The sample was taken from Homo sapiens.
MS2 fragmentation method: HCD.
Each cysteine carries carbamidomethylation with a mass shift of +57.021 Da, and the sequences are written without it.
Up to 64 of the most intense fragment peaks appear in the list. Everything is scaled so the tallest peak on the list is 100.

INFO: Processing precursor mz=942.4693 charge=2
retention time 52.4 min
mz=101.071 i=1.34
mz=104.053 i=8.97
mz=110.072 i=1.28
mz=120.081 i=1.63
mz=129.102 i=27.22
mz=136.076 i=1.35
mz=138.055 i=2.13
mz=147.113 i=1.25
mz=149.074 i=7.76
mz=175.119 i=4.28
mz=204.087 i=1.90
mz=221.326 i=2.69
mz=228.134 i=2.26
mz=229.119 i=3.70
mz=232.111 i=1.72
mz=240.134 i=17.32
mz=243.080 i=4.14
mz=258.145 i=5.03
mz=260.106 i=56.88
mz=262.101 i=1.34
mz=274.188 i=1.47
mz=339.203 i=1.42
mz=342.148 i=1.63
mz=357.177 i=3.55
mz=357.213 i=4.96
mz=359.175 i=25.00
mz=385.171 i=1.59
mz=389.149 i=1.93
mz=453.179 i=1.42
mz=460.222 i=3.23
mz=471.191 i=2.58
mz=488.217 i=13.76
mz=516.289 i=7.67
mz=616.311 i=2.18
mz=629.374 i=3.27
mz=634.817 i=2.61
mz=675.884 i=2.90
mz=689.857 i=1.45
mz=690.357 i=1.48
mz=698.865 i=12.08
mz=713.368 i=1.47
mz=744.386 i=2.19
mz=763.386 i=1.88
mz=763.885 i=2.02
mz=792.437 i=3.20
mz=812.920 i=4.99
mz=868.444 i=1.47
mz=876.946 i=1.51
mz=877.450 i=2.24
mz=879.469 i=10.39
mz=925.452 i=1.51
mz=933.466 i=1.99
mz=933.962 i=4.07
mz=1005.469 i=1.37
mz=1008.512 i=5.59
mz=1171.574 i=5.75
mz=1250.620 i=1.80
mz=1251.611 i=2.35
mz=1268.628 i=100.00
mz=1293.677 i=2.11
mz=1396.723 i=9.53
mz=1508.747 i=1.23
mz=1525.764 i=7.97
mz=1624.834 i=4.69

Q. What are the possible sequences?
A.
  MQVEKPYESYIGANVR | 0.99

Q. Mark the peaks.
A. imm. Q at 101.07; imm. M at 104.05; imm. Y at 136.08; y1 at 175.12; internal-QV at 228.13; internal-VE at 229.12; a2 at 232.11; internal-EK-H2O at 240.13; b2-NH3 at 243.08; internal-EK at 258.15; b2 at 260.11; y2 at 274.19; internal-VEK-H2O at 339.20; b3-NH3 at 342.15; internal-QVE at 357.18; internal-VEK at 357.21; b3 at 359.18; a4 at 460.22; b4-NH3 at 471.19; b4 at 488.22; y5 at 516.29; b5 at 616.31; y6 at 629.37; y11 2+ at 634.82; y12-H2O 2+ at 689.86; y12-NH3 2+ at 690.36; y12 2+ at 698.87; b6 at 713.37; y13 2+ at 763.39; y13 2+ isotope at 763.89; y7 at 792.44; y14 2+ at 812.92; y15-NH3 2+ at 868.44; y15 2+ at 876.95; y15 2+ isotope at 877.45; y8 at 879.47; prec-H2O 2+ at 933.47; prec-NH3 2+ at 933.96; b8 at 1005.47; y9 at 1008.51; y10 at 1171.57; y11-H2O at 1250.62; y11-NH3 at 1251.61; y11 at 1268.63; y12 at 1396.72; y13-NH3 at 1508.75; y13 at 1525.76; y14 at 1624.83

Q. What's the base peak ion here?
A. m/z 1268.628 represents y11, namely the last 11 residues (PYESYIGANVR), charge 1+.

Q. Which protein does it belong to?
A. Vacuolar protein sorting-associated protein 26A (VPS26A, O75436), residues 112 to 127.

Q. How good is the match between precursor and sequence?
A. By calculation the m/z is 942.4696, which means an error of -0.4 ppm.